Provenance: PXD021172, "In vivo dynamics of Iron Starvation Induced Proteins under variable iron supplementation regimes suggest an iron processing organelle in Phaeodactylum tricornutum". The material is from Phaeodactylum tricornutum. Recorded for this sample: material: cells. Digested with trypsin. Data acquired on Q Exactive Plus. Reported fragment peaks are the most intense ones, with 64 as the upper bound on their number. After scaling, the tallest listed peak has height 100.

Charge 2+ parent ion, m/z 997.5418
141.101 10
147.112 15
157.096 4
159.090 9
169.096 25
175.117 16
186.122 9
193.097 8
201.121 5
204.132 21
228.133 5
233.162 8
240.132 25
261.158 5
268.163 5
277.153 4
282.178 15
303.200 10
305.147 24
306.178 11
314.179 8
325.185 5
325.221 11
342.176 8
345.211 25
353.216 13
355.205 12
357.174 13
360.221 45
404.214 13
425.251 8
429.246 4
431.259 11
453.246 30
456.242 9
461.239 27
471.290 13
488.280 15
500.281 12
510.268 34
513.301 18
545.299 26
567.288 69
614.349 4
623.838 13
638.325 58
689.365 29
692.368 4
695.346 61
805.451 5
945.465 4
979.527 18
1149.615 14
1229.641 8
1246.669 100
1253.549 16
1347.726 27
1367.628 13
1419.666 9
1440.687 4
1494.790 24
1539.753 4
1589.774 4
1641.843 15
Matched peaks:
175.117 y1 +R
1149.615 y11
1246.669 y12 +P
623.838 y12^2+
1347.726 y13 +T
1494.790 y14 +F
1641.843 y15 +F
169.096 b2 +AP
240.132 b3 +A
353.216 b4 +L
500.281 b5 +F
1229.641 y12-NH3
141.101 a2
325.221 a4
282.178 internal PAL
429.246 internal PALF
Hits:
1) APALFFTPPSVLSLYASGR, 90%
PTMs: none
Chemical formula: C95H144N22O25
Mass error: +0.9 ppm
Explained intensity: 30%
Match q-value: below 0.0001
Source protein: Actin (PTTT1_LOCUS43983, A0A8J9T465)
Organism: Phaeodactylum tricornutum
Precursor neutral mass: 1993.069 Da
Order not shown by the fragments: A1-P2, P9-G18